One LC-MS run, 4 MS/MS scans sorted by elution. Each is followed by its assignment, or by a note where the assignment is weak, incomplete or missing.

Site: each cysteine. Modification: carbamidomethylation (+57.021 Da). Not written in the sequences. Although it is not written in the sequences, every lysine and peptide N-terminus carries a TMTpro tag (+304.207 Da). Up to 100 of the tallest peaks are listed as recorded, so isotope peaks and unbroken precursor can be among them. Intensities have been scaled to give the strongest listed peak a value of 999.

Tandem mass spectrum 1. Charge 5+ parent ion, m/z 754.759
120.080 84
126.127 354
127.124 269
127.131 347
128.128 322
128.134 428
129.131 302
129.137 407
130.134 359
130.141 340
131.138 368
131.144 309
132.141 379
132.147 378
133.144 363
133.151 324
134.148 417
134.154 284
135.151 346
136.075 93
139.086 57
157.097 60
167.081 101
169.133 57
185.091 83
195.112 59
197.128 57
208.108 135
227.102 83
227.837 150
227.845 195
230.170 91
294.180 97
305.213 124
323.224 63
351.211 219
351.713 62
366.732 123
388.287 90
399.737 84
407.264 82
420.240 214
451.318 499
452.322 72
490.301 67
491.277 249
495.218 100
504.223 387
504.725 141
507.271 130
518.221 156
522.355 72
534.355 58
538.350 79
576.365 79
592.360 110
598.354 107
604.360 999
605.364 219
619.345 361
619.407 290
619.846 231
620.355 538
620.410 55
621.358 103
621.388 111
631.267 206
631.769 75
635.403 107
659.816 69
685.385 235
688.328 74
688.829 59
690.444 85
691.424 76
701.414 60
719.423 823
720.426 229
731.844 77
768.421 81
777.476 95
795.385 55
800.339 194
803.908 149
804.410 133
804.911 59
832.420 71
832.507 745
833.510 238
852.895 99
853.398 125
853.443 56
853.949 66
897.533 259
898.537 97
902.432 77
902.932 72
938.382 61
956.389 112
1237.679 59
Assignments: 126.127 -> reporter ion | 127.124 -> reporter ion | 127.131 -> reporter ion | 128.128 -> reporter ion | 128.134 -> reporter ion | 129.131 -> reporter ion | 129.137 -> reporter ion | 130.134 -> reporter ion | 130.141 -> reporter ion | 131.138 -> reporter ion | 131.144 -> reporter ion | 132.141 -> reporter ion | 132.147 -> reporter ion | 133.144 -> reporter ion | 133.151 -> reporter ion | 134.148 -> reporter ion | 134.154 -> reporter ion | 135.151 -> reporter ion | 305.213 -> intact tag | 407.264 -> internal VLPP | 420.240 -> b1 | 451.318 -> y1 | 452.322 -> y1 M+1 | 507.271 -> b2 | 534.355 -> y2-CH4SO | 592.360 -> a3 | 598.354 -> y2 | 620.355 -> b3 | 621.358 -> b3 M+1 | 621.388 -> y3-CH4SO | 659.816 -> y9++ | 685.385 -> y3 | 688.328 -> y10++ | 688.829 -> y10++ M+1 | 691.424 -> a4 | 701.414 -> b4-H2O | 719.423 -> b4 | 720.426 -> b4 M+1 | 731.844 -> y11++ | 768.421 -> y4-CH4SO | 832.420 -> y4 | 832.507 -> b5 | 833.510 -> b5 M+1
ID: DSLVLPPTQSSSDSS[+79.9663]PPEVSGPSSSQM[+15.9949]SM[+15.9949]K
Est. probability: 35%
Runners-up: DSLVLPPT[+79.9663]QSSSDSSPPEVSGPSSSQM[+15.9949]SM[+15.9949]K 10%; DSLVLPPTQS[+79.9663]SSDSSPPEVSGPSSSQM[+15.9949]SM[+15.9949]K 10%; DSLVLPPTQSS[+79.9663]SDSSPPEVSGPSSSQM[+15.9949]SM[+15.9949]K 10%; another sequence or form 35%
The site of the modification is ambiguous.

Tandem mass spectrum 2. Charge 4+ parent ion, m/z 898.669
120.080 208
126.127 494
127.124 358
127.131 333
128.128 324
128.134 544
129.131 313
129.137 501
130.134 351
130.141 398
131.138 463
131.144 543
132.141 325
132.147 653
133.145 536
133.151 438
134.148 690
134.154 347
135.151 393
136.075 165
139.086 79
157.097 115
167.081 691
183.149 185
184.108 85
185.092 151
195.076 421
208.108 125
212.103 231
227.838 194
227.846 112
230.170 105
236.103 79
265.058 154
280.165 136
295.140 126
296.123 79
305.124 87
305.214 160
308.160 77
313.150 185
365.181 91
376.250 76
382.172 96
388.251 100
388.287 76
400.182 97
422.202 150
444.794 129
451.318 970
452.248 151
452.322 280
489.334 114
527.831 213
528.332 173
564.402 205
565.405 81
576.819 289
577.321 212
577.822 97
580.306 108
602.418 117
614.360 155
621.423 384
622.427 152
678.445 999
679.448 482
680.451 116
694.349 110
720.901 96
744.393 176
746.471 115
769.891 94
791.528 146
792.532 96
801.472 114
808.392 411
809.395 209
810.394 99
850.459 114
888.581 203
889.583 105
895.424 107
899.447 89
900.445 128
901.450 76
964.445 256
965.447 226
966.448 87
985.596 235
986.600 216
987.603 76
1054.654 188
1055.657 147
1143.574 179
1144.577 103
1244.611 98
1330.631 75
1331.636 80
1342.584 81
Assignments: 120.080 -> Imm-F | 126.127 -> reporter ion | 127.124 -> reporter ion | 127.131 -> reporter ion | 128.128 -> reporter ion | 128.134 -> reporter ion | 129.131 -> reporter ion | 129.137 -> reporter ion | 130.134 -> reporter ion | 130.141 -> reporter ion | 131.138 -> reporter ion | 131.144 -> reporter ion | 132.141 -> reporter ion | 132.147 -> reporter ion | 133.145 -> reporter ion | 133.151 -> reporter ion | 134.148 -> reporter ion | 134.154 -> reporter ion | 135.151 -> reporter ion | 295.140 -> internal PNT-H2O | 305.214 -> intact tag | 313.150 -> internal PNT | 400.182 -> internal SPNT | 444.794 -> y6++ | 451.318 -> y1 | 452.248 -> b1 | 452.322 -> y1 M+1 | 527.831 -> y8-H3PO4++ | 528.332 -> y8-H3PO4++ M+1 | 564.402 -> y2 | 565.405 -> y2 M+1 | 576.819 -> y8++ | 577.321 -> y8++ M+1 | 577.822 -> y8++ M+2 | 580.306 -> b2 | 621.423 -> y3 | 622.427 -> y3 M+1 | 678.445 -> y4 | 679.448 -> y4 M+1 | 680.451 -> y4 M+2 | 694.349 -> b3 | 744.393 -> b4-CH4SO | 791.528 -> y5 | 792.532 -> y5 M+1 | 808.392 -> b4 | 809.395 -> b4 M+1 | 810.394 -> b4 M+2 | 888.581 -> y6 | 889.583 -> y6 M+1 | 895.424 -> b5 | 964.445 -> b6-H3PO4 | 965.447 -> b6-H3PO4 M+1 | 966.448 -> b6-H3PO4 M+2 | 1054.654 -> y8-H3PO4 | 1055.657 -> y8-H3PO4 M+1
ID: M[+15.9949]QNNSS[+79.9663]PSISPNTSFTSDGSPS[+79.9663]PLGGIK
Est. probability: 75%
Runners-up: M[+15.9949]QNNSSPSIS[+79.9663]PNTSFTSDGSPS[+79.9663]PLGGIK 10%; M[+15.9949]QNNSSPSISPNTSFTSDGS[+79.9663]PS[+79.9663]PLGGIK 5%
The site of the modification is ambiguous.

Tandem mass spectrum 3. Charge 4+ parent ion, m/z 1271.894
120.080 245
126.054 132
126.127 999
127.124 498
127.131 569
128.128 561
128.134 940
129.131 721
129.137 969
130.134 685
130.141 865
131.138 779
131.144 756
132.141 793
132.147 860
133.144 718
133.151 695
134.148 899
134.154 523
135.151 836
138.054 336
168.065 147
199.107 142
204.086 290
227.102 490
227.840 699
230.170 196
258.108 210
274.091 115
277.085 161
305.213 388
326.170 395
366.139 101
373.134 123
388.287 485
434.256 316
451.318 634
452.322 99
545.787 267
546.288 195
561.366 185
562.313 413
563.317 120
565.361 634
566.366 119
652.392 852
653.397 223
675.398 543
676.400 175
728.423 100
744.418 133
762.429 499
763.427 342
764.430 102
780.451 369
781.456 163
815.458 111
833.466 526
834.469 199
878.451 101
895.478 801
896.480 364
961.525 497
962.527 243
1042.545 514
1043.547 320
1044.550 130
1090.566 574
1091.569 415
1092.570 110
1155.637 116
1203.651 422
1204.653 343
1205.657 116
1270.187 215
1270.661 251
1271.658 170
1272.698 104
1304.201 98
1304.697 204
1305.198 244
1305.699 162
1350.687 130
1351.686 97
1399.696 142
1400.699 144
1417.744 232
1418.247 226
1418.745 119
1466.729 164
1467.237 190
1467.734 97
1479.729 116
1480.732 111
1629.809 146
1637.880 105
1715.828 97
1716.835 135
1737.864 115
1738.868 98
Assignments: 120.080 -> Imm-F | 126.127 -> reporter ion | 127.124 -> reporter ion | 127.131 -> reporter ion | 128.128 -> reporter ion | 128.134 -> reporter ion | 129.131 -> reporter ion | 129.137 -> reporter ion | 130.134 -> reporter ion | 130.141 -> reporter ion | 131.138 -> reporter ion | 131.144 -> reporter ion | 132.141 -> reporter ion | 132.147 -> reporter ion | 133.144 -> reporter ion | 133.151 -> reporter ion | 134.148 -> reporter ion | 134.154 -> reporter ion | 135.151 -> reporter ion | 199.107 -> internal PE-CO | 227.102 -> internal PE | 258.108 -> internal QE | 277.085 -> internal M[+15.9949]E | 305.213 -> intact tag | 326.170 -> internal PEV | 373.134 -> internal QED | 434.256 -> b1 | 451.318 -> y1 | 452.322 -> y1 M+1 | 561.366 -> internal QK | 562.313 -> b2 | 563.317 -> b2 M+1 | 565.361 -> y2 | 566.366 -> y2 M+1 | 652.392 -> y3 | 653.397 -> y3 M+1 | 675.398 -> b3 | 676.400 -> b3 M+1 | 744.418 -> b4-H2O | 762.429 -> b4 | 763.427 -> b4 M+1 | 764.430 -> b4 M+2 | 780.451 -> y4 | 781.456 -> y4 M+1 | 815.458 -> b5-H2O | 833.466 -> b5 | 834.469 -> b5 M+1 | 878.451 -> y5-NH3 | 895.478 -> y5 | 896.480 -> y5 M+1 | 961.525 -> b6 | 962.527 -> b6 M+1 | 1042.545 -> y6 | 1043.547 -> y6 M+1 | 1044.550 -> y6 M+2 | 1090.566 -> b7 | 1091.569 -> b7 M+1 | 1092.570 -> b7 M+2 | 1155.637 -> y7 | 1203.651 -> b8 | 1204.653 -> b8 M+1 | 1205.657 -> b8 M+2 | 1304.201 -> b18-H3PO4++ | 1304.697 -> b18-H3PO4++ M+1 | 1305.198 -> b18-H3PO4++ M+2 | 1305.699 -> b18-H3PO4++ M+3 | 1350.687 -> b9 | 1351.686 -> b9 M+1 | 1399.696 -> y9 | 1400.699 -> y9 M+1 | 1479.729 -> b10 | 1480.732 -> b10 M+1 | 1715.828 -> y12 | 1716.835 -> y12 M+1
ID: EQLSAQELM[+15.9949]ESGLQIQKS[+79.9663]PEPEVLSTQEDLFDQSNK
Est. probability: 95%
Stretches of unproven order: S11-L24, S25-Q27, E28-D29

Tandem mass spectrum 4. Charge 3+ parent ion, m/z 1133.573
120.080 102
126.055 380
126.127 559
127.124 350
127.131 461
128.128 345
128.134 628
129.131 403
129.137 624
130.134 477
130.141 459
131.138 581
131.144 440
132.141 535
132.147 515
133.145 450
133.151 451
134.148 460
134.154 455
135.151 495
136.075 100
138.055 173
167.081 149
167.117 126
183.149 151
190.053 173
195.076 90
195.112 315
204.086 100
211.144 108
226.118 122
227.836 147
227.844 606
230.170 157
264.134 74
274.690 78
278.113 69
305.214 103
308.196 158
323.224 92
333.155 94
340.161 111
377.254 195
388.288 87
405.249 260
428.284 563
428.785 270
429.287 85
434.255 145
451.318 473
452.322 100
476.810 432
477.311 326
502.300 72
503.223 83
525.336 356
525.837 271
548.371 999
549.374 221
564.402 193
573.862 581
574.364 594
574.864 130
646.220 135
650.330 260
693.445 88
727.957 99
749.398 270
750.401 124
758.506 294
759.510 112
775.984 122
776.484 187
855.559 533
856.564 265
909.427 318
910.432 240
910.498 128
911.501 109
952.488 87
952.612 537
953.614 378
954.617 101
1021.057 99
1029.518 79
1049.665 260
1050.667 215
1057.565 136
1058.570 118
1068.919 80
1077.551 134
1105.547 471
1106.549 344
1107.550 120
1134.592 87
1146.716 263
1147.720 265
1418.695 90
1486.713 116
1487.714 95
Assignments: 126.127 -> reporter ion | 127.124 -> reporter ion | 127.131 -> reporter ion | 128.128 -> reporter ion | 128.134 -> reporter ion | 129.131 -> reporter ion | 129.137 -> reporter ion | 130.134 -> reporter ion | 130.141 -> reporter ion | 131.138 -> reporter ion | 131.144 -> reporter ion | 132.141 -> reporter ion | 132.147 -> reporter ion | 133.145 -> reporter ion | 133.151 -> reporter ion | 134.148 -> reporter ion | 134.154 -> reporter ion | 135.151 -> reporter ion | 167.117 -> internal PP-CO | 183.149 -> internal PL-CO | 195.112 -> internal PP | 211.144 -> internal PL | 274.690 -> y2++ | 305.214 -> intact tag | 308.196 -> internal PPL | 405.249 -> internal PPPL | 428.284 -> y5++ | 428.785 -> y5++ M+1 | 429.287 -> y5++ M+2 | 434.255 -> b1 | 451.318 -> y1 | 452.322 -> y1 M+1 | 476.810 -> y6++ | 477.311 -> y6++ M+1 | 502.300 -> internal PPPLP | 525.336 -> y7++ | 525.837 -> y7++ M+1 | 548.371 -> y2 | 549.374 -> y2 M+1 | 573.862 -> y8++ | 574.364 -> y8++ M+1 | 574.864 -> y8++ M+2 | 650.330 -> b3 | 749.398 -> b4 | 750.401 -> b4 M+1 | 758.506 -> y4 | 759.510 -> y4 M+1 | 775.984 -> y12++ | 776.484 -> y12++ M+1 | 855.559 -> y5 | 856.564 -> y5 M+1 | 909.427 -> b5 | 910.432 -> b5 M+1 | 952.612 -> y6 | 953.614 -> y6 M+1 | 954.617 -> y6 M+2 | 1049.665 -> y7 | 1050.667 -> y7 M+1 | 1077.551 -> a7 | 1105.547 -> b7 | 1106.549 -> b7 M+1 | 1107.550 -> b7 M+2 | 1146.716 -> y8 | 1147.720 -> y8 M+1 | 1486.713 -> b11-H3PO4 | 1487.714 -> b11-H3PO4 M+1
ID: ESEVCPVPTNS[+79.9663]PS[+79.9663]PPPLPPPPPLPK
Est. probability: 95%
Stretches of unproven order: S2-E3, P6-V7, P8-S13, P14-L17, P22-L23

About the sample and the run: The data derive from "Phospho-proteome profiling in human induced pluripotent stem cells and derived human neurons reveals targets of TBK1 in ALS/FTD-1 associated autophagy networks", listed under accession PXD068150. Species sampled: Homo sapiens. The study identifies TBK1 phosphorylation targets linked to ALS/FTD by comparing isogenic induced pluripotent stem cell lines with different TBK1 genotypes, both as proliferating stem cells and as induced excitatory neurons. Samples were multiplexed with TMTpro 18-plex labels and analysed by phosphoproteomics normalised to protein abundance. Cell pellets lysed in guanidine HCl, reduced, alkylated, LysC/trypsin digested, TMTpro 18-plex labelled and pooled; TiO2 phosphopeptide enrichment with flow-through kept; high-pH reversed-phase fractionation; Orbitrap LC-MS/MS with HCD MS2. The sample: method: TMTpro 18-plex, Orbitrap HCD MS2. The digestion used trypsin. Dissociation method: HCD.